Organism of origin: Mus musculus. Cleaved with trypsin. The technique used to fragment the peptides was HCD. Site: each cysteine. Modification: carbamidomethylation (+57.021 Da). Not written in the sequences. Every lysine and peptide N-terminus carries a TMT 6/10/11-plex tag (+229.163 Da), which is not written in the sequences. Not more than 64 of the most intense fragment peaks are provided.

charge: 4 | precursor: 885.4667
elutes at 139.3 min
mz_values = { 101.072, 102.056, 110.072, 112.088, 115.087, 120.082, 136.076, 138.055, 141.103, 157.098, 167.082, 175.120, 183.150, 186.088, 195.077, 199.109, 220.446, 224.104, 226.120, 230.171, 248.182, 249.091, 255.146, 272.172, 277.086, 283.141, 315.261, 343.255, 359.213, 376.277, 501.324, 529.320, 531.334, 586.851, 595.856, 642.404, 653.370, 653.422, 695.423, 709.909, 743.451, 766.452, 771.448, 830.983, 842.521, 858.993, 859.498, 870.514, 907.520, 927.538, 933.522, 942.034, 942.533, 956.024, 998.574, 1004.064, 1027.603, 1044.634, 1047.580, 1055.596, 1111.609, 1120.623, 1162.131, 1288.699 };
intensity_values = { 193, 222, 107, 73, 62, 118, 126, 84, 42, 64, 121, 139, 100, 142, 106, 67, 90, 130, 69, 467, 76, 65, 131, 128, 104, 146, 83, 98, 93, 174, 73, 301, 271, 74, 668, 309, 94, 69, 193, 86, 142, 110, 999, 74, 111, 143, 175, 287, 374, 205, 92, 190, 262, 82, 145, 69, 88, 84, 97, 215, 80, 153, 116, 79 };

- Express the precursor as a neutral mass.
  The m/z less the proton mass (1.00728), all multiplied by 4, is 3537.838 Da.

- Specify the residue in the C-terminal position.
  Arginine, symbol R.

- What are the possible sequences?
  IGELEVGQM[Oxidation]ENIS[Phospho]PGQIIDEPIRPVNIPR (secure)

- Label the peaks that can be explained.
  175.120,y1
272.172,y2
695.423,y6
531.334,y9 2+
595.856,y10 2+
653.370,y11 2+
709.909,y12 2+
766.452,y13 2+
858.993,y15 2+
907.520,y16 2+
343.255,b1
529.320,b3
642.404,b4
771.448,b5
870.514,b6
927.538,b7
1055.596,b8
255.146,y2-NH3
1044.634,y9-NH3
586.851,y10-H2O 2+
1288.699,y11-NH3
942.034,y17-H3PO4 2+
998.574,y18-H3PO4 2+
315.261,a1
501.324,a3
743.451,a5
842.521,a6
1027.603,a8
157.098,int. VG
186.088,int. GQ
249.091,int. M[Oxidation]E-CO
277.086,int. M[Oxidation]E
283.141,int. PGQ
101.072,Imm-Q
102.056,Imm-E
112.088,Imm-R-NH3
230.171,whole tag
859.498,y15 2+ iso1
942.533,y17-H3PO4 2+ iso1

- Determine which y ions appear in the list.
  y1, y2, y6, y9, y10, y11, y12, y13, y15 and y16.